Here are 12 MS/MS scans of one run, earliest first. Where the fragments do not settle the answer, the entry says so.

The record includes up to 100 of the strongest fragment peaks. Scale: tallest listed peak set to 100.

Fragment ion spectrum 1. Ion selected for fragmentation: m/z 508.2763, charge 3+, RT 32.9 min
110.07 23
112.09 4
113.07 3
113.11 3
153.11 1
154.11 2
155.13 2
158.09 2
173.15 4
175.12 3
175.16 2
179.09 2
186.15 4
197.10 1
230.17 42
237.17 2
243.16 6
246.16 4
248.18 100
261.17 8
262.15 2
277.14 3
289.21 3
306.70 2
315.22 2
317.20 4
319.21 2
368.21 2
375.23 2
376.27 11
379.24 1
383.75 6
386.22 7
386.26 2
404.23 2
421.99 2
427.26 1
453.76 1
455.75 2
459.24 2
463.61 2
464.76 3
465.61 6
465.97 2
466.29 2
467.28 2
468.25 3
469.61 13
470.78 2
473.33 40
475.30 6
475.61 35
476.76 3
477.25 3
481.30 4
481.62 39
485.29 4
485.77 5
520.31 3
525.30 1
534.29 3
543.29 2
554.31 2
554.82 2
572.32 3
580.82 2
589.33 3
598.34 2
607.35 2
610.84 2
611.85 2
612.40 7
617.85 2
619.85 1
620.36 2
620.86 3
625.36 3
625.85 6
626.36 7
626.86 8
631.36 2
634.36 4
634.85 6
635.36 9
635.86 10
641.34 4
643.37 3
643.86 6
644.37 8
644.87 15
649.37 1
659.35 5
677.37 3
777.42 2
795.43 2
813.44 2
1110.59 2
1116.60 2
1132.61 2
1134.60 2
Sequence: [TMT6plex]-SS[Phospho]VSSHRPK[TMT6plex]
Match confidence: 0.95
Bond coverage: 8 of 8
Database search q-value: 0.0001
Protein's organism: Homo sapiens
Precursor neutral mass: 1521.807 Da
Fragment annotation:
376.27 → y1
473.33 → y2
237.17 → y2^2
315.22 → y3^2
383.75 → y4^2
427.26 → y5^2
470.78 → y6^2
520.31 → y7^2
317.20 → b1
612.40 → y3-NH3
306.70 → y3-NH3^2
375.23 → y4-NH3^2
554.82 → y8-H3PO4^2
386.22 → b2-H3PO4
485.29 → b3-H3PO4
572.32 → b4-H3PO4
659.35 → b5-H3PO4
476.76 → b7-H3PO4^2
289.21 → a1
475.61 → p-H3PO4^3
110.07 → imm. H
112.09 → imm. R-NH3
230.17 → intact tag

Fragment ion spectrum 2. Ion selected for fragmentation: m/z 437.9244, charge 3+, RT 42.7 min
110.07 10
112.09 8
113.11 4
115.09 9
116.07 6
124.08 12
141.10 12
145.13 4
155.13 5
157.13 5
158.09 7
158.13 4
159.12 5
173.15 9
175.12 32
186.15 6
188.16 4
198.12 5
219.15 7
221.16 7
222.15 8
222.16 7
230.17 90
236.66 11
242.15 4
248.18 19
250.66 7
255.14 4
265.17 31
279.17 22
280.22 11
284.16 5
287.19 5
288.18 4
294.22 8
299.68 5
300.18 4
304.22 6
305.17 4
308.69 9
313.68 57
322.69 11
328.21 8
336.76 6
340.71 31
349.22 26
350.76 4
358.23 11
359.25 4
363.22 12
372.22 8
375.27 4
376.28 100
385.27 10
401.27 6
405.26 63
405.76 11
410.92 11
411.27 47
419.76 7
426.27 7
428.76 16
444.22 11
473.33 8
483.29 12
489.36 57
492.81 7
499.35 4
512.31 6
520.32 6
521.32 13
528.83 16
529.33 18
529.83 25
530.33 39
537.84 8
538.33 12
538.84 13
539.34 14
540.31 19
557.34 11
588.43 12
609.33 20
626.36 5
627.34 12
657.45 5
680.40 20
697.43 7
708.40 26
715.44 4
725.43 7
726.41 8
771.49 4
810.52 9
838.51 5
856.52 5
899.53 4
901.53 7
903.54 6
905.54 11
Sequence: [TMT6plex]-GRGGS[Phospho]VIK[TMT6plex]
Match confidence: 0.99
Bond coverage: 7 of 7
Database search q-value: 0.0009
Protein's organism: Homo sapiens
Precursor neutral mass: 1310.751 Da
Fragment annotation:
376.28 → y1
489.36 → y2
588.43 → y3
287.19 → b1
222.15 → b2^2
250.66 → b3^2
557.34 → b4
279.17 → b4^2
359.25 → y1-NH3
657.45 → y4-H3PO4
771.49 → y6-H3PO4
426.27 → b2-NH3
483.29 → b3-NH3
242.15 → b3-NH3^2
540.31 → b4-NH3
626.36 → b5-H3PO4
313.68 → b5-H3PO4^2
725.43 → b6-H3PO4
363.22 → b6-H3PO4^2
838.51 → b7-H3PO4
419.76 → b7-H3PO4^2
405.26 → p-H3PO4^3
112.09 → imm. R-NH3
230.17 → intact tag

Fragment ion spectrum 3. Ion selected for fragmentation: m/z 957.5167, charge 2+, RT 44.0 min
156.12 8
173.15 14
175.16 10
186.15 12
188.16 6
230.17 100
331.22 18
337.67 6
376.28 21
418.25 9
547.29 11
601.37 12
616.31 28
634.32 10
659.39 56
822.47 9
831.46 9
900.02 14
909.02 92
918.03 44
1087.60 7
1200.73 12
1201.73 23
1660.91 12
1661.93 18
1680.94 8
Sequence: [TMT6plex]-TSES[Phospho]PSK[TMT6plex]PGEK[TMT6plex]
Match confidence: 0.90
Alternatives: [TMT6plex]-TSESPS[Phospho]K[TMT6plex]PGEK[TMT6plex] (confidence 0.10)
The fragments leave the site open.
Bond coverage: 6 of 10
Protein's organism: Homo sapiens
Precursor neutral mass: 1913.019 Da
Fragment annotation (best match):
376.28 → y1
659.39 → y4
1200.73 → y7
331.22 → b1
418.25 → b2
547.29 → b3
616.31 → b4-H3PO4
230.17 → intact tag

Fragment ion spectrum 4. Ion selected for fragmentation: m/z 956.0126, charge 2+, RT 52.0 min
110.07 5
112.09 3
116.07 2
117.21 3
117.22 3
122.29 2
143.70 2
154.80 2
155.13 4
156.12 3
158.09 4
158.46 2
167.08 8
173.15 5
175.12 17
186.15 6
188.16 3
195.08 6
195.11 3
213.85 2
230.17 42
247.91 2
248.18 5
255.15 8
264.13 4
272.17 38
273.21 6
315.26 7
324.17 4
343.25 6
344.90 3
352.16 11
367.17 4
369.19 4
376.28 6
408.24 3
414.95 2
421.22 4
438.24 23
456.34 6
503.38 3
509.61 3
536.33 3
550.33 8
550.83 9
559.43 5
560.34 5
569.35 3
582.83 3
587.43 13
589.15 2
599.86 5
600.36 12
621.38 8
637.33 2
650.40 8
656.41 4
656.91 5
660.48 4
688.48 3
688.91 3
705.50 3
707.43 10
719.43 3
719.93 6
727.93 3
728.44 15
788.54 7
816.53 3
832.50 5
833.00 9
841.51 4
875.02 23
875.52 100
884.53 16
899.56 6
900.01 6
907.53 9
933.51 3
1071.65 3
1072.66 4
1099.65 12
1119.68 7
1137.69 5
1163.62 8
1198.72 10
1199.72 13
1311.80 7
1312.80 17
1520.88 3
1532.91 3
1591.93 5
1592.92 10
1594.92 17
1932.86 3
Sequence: [TMT6plex]-K[TMT6plex]TQM[Oxidation]AEVLPS[Phospho]PR
Match confidence: 0.99
Bond coverage: 5 of 11
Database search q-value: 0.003
Protein's organism: Homo sapiens
Precursor neutral mass: 1910.011 Da
Fragment annotation:
175.12 → y1
272.17 → y2
587.43 → b1
688.48 → b2
816.53 → b3
158.09 → y1-NH3
255.15 → y2-NH3
438.24 → y4-H3PO4
650.40 → y6-H3PO4
899.56 → b4-CH4SO
1099.65 → b6-CH4SO
1198.72 → b7-CH4SO
1311.80 → b8-CH4SO
559.43 → a1
660.48 → a2
788.54 → a3
112.09 → imm. R-NH3
230.17 → intact tag
1199.72 → b7-CH4SO M+1

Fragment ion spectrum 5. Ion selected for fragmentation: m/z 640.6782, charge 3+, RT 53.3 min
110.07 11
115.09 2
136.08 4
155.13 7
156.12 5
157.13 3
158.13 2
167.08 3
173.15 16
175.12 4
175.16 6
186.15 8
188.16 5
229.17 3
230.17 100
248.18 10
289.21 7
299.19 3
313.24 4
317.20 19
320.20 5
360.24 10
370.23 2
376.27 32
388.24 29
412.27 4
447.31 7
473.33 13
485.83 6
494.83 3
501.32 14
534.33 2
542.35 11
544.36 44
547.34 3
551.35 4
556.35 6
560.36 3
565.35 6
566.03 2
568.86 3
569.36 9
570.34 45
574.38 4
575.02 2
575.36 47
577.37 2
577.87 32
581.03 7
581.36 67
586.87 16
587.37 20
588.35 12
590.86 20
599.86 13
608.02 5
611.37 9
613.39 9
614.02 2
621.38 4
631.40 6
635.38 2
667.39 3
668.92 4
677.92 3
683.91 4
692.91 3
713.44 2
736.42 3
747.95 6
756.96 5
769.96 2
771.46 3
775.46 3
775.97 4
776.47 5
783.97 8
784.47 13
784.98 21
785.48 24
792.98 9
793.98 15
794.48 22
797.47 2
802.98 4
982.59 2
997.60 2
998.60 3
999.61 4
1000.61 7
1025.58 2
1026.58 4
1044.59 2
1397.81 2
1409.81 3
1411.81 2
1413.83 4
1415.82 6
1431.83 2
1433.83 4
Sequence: [TMT6plex]-SALS[Phospho]PSK[TMT6plex]S[Phospho]PAK[TMT6plex]
Match confidence: 0.60
Alternatives: [TMT6plex]-SALS[Phospho]PS[Phospho]K[TMT6plex]SPAK[TMT6plex] (confidence 0.35)
The fragments leave the site open.
Precursor neutral mass: 1919.013 Da
Fragment annotation (best match):
376.27 → y1
447.31 → y2
544.36 → y3
317.20 → b1
388.24 → b2
501.32 → b3
613.39 → y4-H3PO4
485.83 → y5-H3PO4^2
577.87 → y7-H3PO4^2
370.23 → b2-H2O
570.34 → b4-H3PO4
667.39 → b5-H3PO4
556.35 → b7-H3PO4^2
289.21 → a1
360.24 → a2
473.33 → a3
608.02 → p-H3PO4^3
542.35 → int. PSK[TMT6plex]
230.17 → intact tag

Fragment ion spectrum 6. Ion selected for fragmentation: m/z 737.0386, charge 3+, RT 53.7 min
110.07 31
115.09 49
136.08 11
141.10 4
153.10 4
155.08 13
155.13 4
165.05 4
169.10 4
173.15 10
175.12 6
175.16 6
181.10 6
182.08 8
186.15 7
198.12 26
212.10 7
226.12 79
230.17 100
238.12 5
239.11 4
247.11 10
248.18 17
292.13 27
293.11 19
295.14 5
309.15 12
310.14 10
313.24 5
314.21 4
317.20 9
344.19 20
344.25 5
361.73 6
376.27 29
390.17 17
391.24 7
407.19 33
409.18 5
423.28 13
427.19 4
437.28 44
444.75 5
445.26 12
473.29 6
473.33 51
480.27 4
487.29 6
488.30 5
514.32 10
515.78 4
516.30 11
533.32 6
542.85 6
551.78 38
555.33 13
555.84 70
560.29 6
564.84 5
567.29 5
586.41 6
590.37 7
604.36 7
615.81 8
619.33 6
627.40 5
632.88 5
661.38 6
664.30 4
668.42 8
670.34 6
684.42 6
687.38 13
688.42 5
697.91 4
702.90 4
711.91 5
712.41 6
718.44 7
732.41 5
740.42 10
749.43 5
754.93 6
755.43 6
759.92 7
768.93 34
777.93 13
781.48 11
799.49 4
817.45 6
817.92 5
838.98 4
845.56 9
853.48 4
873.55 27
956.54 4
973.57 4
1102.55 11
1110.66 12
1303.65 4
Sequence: [TMT6plex]-SQAK[TMT6plex]PGT[Phospho]PGGTGGPAPQY
Match confidence: 0.99
Bond coverage: 9 of 17
Protein's organism: Homo sapiens
Precursor neutral mass: 2208.094 Da
Fragment annotation:
182.08 → y1
310.14 → y2
407.19 → y3
317.20 → b1
445.26 → b2
516.30 → b3
873.55 → b4
437.28 → b4^2
514.32 → b6^2
817.92 → b13^2
292.13 → y2-H2O
293.11 → y2-NH3
390.17 → y3-NH3
1110.66 → b7-H3PO4
555.84 → b7-H3PO4^2
604.36 → b8-H3PO4^2
632.88 → b9-H3PO4^2
661.38 → b10-H3PO4^2
711.91 → b11-H3PO4^2
740.42 → b12-H3PO4^2
768.93 → b13-H3PO4^2
817.45 → b14-H3PO4^2
488.30 → a3
845.56 → a4
212.10 → int. PGG
226.12 → int. GPA
427.19 → int. PGGTGG
136.08 → imm. Y
230.17 → intact tag
712.41 → b11-H3PO4^2 M+1

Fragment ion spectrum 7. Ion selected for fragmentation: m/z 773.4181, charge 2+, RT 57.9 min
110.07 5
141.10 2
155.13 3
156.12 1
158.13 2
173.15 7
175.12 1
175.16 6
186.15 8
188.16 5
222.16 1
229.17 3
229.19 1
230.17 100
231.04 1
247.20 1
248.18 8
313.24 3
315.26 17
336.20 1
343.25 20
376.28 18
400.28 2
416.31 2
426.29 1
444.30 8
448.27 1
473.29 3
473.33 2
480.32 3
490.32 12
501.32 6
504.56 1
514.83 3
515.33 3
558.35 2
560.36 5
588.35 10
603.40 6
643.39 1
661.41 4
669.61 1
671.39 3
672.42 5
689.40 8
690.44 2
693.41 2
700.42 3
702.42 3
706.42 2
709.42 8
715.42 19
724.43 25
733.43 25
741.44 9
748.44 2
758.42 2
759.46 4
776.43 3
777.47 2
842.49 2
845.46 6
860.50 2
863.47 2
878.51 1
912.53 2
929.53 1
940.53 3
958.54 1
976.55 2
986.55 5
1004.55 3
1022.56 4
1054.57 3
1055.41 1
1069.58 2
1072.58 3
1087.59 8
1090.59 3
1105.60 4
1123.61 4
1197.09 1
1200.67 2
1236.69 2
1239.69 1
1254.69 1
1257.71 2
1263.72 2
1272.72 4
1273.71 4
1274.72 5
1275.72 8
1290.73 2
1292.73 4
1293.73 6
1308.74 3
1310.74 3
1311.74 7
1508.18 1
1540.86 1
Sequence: [TMT6plex]-LTGSTSS[Phospho]LNK[TMT6plex]
Match confidence: 0.85
Alternatives: [TMT6plex]-LTGSTS[Phospho]SLNK[TMT6plex] (confidence 0.10)
The fragments leave the site open.
Bond coverage: 9 of 9
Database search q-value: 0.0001
Protein's organism: Homo sapiens
Precursor neutral mass: 1544.822 Da
Fragment annotation (best match):
376.28 → y1
490.32 → y2
603.40 → y3
343.25 → b1
444.30 → b2
501.32 → b3
588.35 → b4
689.40 → b5
776.43 → b6
473.29 → y2-NH3
672.42 → y4-H3PO4
759.46 → y5-H3PO4
860.50 → y6-H3PO4
1004.55 → y8-H3PO4
1105.60 → y9-H3PO4
426.29 → b2-H2O
671.39 → b5-H2O
758.42 → b6-H2O
845.46 → b7-H3PO4
958.54 → b8-H3PO4
1072.58 → b9-H3PO4
315.26 → a1
416.31 → a2
473.33 → a3
560.36 → a4
661.41 → a5
748.44 → a6
724.43 → p-H3PO4^2
230.17 → intact tag

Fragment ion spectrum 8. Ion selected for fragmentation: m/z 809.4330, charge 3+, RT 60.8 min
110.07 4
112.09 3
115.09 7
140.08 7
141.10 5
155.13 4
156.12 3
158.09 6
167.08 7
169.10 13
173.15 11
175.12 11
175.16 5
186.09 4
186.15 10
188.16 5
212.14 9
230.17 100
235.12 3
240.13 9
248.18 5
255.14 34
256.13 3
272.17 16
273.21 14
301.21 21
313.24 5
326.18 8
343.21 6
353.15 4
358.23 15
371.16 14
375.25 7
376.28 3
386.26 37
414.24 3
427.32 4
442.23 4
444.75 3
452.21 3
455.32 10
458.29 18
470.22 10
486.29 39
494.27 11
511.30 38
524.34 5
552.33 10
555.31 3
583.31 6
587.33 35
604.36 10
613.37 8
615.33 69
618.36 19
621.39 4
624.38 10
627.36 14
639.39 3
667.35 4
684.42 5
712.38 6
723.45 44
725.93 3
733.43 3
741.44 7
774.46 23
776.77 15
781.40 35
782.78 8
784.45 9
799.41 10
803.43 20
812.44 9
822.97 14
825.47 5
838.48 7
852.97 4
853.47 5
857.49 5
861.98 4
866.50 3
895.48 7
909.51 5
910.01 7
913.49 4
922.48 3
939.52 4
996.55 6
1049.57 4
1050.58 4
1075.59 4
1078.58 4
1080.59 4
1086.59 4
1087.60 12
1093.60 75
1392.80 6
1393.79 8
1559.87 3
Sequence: [TMT6plex]-AGQEPS[Phospho]PK[TMT6plex]PGTDVIPAAPR
Match confidence: 0.99
Bond coverage: 18 of 18
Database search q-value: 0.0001
Protein's organism: Homo sapiens
Precursor neutral mass: 2425.277 Da
Fragment annotation:
175.12 → y1
272.17 → y2
343.21 → y3
414.24 → y4
511.30 → y5
624.38 → y6
723.45 → y7
838.48 → y8
939.52 → y9
996.55 → y10
1093.60 → y11
725.93 → y12^2
774.46 → y13^2
301.21 → b1
358.23 → b2
486.29 → b3
615.33 → b4
712.38 → b5
667.35 → b8^2
158.09 → y1-NH3
255.14 → y2-NH3
326.18 → y3-NH3
494.27 → y5-NH3
1075.59 → y11-H2O
857.49 → y15-H3PO4^2
781.40 → b6-H3PO4
618.36 → b8-H3PO4^2
852.97 → b13-H3PO4^2
909.51 → b14-H3PO4^2
273.21 → a1
458.29 → a3
587.33 → a4
776.77 → p-H3PO4^3
803.43 → p-H2O^3
141.10 → int. PA-CO
169.10 → int. PA
186.09 → int. GQ
240.13 → int. PAA
256.13 → int. PGT
371.16 → int. PGTD
427.32 → int. PK[TMT6plex]-CO
455.32 → int. PK[TMT6plex]
470.22 → int. PGTDV
583.31 → int. PGTDVI
825.47 → int. PK[TMT6plex]PGTD
112.09 → imm. R-NH3
230.17 → intact tag
853.47 → b13-H3PO4^2 M+1
910.01 → b14-H3PO4^2 M+1

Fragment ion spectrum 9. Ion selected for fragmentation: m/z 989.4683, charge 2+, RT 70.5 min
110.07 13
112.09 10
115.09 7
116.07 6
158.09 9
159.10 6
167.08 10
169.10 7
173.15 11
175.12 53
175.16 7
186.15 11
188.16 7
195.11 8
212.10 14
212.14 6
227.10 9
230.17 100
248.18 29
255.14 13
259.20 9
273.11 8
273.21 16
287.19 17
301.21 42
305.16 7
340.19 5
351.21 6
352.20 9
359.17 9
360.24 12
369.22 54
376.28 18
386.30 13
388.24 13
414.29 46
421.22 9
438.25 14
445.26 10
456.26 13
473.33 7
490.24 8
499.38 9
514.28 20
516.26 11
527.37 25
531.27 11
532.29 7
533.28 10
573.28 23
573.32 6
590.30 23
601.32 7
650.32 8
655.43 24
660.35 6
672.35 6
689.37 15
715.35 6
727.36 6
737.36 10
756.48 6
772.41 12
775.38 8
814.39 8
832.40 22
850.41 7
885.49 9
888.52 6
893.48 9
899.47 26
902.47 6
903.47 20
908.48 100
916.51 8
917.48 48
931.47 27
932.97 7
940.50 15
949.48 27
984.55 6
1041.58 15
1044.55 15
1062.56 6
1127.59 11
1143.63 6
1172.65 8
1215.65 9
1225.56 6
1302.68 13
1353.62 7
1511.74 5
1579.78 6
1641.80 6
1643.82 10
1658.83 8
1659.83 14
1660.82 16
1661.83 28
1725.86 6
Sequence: [TMT6plex]-GTGSS[Phospho]SSGVLM[Oxidation]VGPNFR
Match confidence: 0.55
Alternatives: [TMT6plex]-GTGSSS[Phospho]SGVLM[Oxidation]VGPNFR (confidence 0.20); [TMT6plex]-GTGSSSS[Phospho]GVLM[Oxidation]VGPNFR (confidence 0.20)
The fragments leave the site open.
Protein's organism: Homo sapiens
Precursor neutral mass: 1976.922 Da
Fragment annotation (best match):
175.12 → y1
533.28 → y4
590.30 → y5
689.37 → y6
287.19 → b1
388.24 → b2
445.26 → b3
532.29 → b4
158.09 → y1-NH3
305.16 → y2-NH3
516.26 → y4-NH3
573.28 → y5-NH3
672.35 → y6-NH3
772.41 → y7-CH4SO
885.49 → y8-CH4SO
1041.58 → y10-CH4SO
1215.65 → y12-CH4SO
514.28 → b4-H2O
601.32 → b5-H3PO4
775.38 → b7-H3PO4
832.40 → b8-H3PO4
931.47 → b9-H3PO4
1044.55 → b10-H3PO4
1225.56 → b11-CH4SO
259.20 → a1
360.24 → a2
359.17 → int. PNF
112.09 → imm. R-NH3
230.17 → intact tag

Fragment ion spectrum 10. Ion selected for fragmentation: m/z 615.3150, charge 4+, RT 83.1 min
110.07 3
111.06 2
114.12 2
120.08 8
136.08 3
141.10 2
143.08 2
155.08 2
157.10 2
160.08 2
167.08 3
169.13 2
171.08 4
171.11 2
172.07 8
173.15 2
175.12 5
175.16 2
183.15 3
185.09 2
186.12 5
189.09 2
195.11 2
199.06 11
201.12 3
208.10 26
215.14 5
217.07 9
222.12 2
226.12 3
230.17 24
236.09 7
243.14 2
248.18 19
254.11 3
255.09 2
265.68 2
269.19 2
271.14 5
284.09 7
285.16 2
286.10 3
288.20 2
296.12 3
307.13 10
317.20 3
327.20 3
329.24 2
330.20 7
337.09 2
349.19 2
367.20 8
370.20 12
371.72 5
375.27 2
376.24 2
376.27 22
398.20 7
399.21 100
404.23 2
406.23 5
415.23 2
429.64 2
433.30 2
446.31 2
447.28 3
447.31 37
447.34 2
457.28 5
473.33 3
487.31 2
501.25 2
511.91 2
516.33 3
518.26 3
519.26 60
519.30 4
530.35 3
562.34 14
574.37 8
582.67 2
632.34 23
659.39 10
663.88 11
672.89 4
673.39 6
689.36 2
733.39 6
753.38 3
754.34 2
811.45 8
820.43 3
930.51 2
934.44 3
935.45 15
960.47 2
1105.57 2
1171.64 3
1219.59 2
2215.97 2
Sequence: [TMT6plex]-SSDITSDLGNVLTST[Phospho]PNAK[TMT6plex]
Match confidence: 0.70
Alternatives: [TMT6plex]-SSDITSDLGNVLTS[Phospho]TPNAK[TMT6plex] (confidence 0.15); [TMT6plex]-SSDITSDLGNVLT[Phospho]STPNAK[TMT6plex] (confidence 0.10)
The fragments leave the site open.
Precursor neutral mass: 2457.231 Da
Fragment annotation (best match):
376.27 → y1
447.31 → y2
317.20 → b1
404.23 → b2
519.26 → b3
632.34 → b4
733.39 → b5
820.43 → b6
935.45 → b7
1219.59 → b10
501.25 → b3-H2O
376.24 → a2
271.14 → int. GNV
285.16 → int. LGN
230.17 → intact tag

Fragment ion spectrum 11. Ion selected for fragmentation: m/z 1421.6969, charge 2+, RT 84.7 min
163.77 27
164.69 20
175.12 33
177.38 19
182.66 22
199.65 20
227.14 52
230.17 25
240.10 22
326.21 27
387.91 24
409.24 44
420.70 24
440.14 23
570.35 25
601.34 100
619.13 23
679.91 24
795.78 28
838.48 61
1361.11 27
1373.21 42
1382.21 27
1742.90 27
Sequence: [Acetyl]-ALVTVSRS[Phospho]PPGSGASTPVGPWDQAVQR
Match confidence: 0.35
Alternatives: [Acetyl]-ALVT[Phospho]VSRSPPGSGASTPVGPWDQAVQR (confidence 0.05); [Acetyl]-ALVTVSRSPPGSGAST[Phospho]PVGPWDQAVQR (confidence 0.05); [Acetyl]-ALVTVSRSPPGSGAS[Phospho]TPVGPWDQAVQR (confidence 0.05)
The fragments leave the site open.
Precursor neutral mass: 2841.379 Da
Fragment annotation (best match):
175.12 → y1
601.34 → y5
227.14 → b2
326.21 → b3
409.24 → b4-H2O
838.48 → b8-H3PO4

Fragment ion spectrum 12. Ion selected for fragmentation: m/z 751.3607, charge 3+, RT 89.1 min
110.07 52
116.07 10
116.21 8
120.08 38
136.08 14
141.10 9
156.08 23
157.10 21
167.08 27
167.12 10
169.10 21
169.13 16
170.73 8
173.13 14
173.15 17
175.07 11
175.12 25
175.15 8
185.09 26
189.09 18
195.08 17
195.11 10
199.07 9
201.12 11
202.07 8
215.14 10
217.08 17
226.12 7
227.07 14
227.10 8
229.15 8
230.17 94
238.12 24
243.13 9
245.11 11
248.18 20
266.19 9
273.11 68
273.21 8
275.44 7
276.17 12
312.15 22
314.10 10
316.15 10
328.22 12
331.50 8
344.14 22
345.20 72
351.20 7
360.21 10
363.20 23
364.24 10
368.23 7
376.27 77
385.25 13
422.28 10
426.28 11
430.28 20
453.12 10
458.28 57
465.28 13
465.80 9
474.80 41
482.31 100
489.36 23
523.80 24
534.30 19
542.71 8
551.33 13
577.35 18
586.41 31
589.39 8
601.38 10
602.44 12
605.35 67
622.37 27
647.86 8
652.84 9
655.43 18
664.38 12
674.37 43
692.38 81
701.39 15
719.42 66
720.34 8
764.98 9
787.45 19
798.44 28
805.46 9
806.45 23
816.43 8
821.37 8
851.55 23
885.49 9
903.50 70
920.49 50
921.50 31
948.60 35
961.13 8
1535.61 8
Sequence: [TMT6plex]-DLFSLDSEDPSPAS[Phospho]PPLR
Match confidence: 0.99
Bond coverage: 10 of 17
Protein's organism: Homo sapiens
Precursor neutral mass: 2251.060 Da
Fragment annotation:
175.12 → y1
385.25 → y3
482.31 → y4
720.34 → y6
345.20 → b1
458.28 → b2
605.35 → b3
692.38 → b4
805.46 → b5
920.49 → b6
368.23 → y3-NH3
465.28 → y4-NH3
551.33 → y5-H3PO4
276.17 → y5-H3PO4^2
316.15 → y5-H2O^2
622.37 → y6-H3PO4
719.42 → y7-H3PO4
360.21 → y7-H3PO4^2
806.45 → y8-H3PO4
903.50 → y9-H3PO4
674.37 → b4-H2O
787.45 → b5-H2O
430.28 → a2
577.35 → a3
664.38 → a4
120.08 → imm. F
230.17 → intact tag

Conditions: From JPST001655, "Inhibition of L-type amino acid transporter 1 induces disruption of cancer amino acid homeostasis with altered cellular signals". Origin (species): Homo sapiens. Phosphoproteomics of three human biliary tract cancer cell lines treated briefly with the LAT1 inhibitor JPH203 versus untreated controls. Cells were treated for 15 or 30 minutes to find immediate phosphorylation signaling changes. Conditions of this sample: material: biliary tract cancer cells; strain: KKU-100; time: 15 min; extract: Fe(III)-IMAC phosphopeptide enrichment. Digested with trypsin. The mass spectrometer was Q Exactive.